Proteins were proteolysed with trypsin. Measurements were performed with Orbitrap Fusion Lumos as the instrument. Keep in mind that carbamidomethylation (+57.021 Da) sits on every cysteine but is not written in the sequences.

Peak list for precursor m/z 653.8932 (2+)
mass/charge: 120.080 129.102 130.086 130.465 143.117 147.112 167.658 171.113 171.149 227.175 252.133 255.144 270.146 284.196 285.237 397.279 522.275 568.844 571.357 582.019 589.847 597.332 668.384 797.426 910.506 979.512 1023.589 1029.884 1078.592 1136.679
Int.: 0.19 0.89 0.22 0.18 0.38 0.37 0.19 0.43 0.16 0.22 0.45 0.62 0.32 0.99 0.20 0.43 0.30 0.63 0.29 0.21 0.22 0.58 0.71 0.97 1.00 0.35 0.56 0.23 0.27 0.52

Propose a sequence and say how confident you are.
AVLLLEHVERK
Estimated probability: 0.99
Next best: none found

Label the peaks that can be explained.
147.112 y1, 668.384 y5, 797.426 y6, 910.506 y7, 1023.589 y8, 1136.679 y9, 568.844 y9 2+, 171.113 b2, 284.196 b3, 397.279 b4, 129.102 y1-H2O, 130.086 y1-NH3, 143.117 a2, 227.175 int. LL, 522.275 int. HVER

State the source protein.
Long-chain-fatty-acid--CoA ligase 6 (ACSL6, Q9UKU0), residues 206 to 216.

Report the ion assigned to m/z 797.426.
The peak at m/z 797.426 is the ion y6, which here means the last 6 residues (EHVERK), charge 1+.

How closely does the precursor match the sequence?
Taking 653.8957 as the calculated m/z, the error equals -3.8 ppm.